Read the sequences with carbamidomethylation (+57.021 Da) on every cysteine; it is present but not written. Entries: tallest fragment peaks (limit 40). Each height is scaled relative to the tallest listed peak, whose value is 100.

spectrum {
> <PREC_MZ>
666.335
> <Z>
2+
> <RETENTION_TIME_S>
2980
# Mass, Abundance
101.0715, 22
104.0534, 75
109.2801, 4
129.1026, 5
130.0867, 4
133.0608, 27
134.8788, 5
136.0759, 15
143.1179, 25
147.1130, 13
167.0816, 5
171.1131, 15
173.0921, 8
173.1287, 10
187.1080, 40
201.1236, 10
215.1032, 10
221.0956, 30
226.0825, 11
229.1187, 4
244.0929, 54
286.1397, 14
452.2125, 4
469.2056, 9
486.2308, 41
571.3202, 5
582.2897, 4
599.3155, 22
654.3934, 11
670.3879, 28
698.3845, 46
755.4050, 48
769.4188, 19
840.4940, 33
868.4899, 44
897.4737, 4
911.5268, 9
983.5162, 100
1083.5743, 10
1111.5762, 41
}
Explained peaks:
y(2)	221.10
b(2)	215.10
b(4)	486.23
b(5)	599.32
b(6)	698.38
b(7)	755.41
b(8)	868.49
b(9)	983.52
b(10)	1111.58
b(4)-NH3	469.21
b(5)-NH3	582.29
a(2)	187.11
a(5)	571.32
a(6)	670.39
a(8)	840.49
a(10)	1083.57
int GL-CO	143.12
int GL	171.11
int LD-CO	201.12
int LD	229.12
int DQ	244.09
int GLD	286.14
immonium Q	101.07
immonium M	104.05
Suggested sequence: DVDRIVGLDQMA
P(correct): 99%
PTMs: none; Bonds covered: 8 of 11; Source protein: Myosin-11 (Myh11, O08638); Organism: Mus musculus; Measured neutral mass: 1330.655 Da; Cleavage: one end was not made by the enzyme

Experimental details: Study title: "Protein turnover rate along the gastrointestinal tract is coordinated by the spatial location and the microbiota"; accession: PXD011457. Taxon: Mus musculus. Sample conditions: treatment: germ-free. The protease here was trypsin. Ions fragmented via HCD.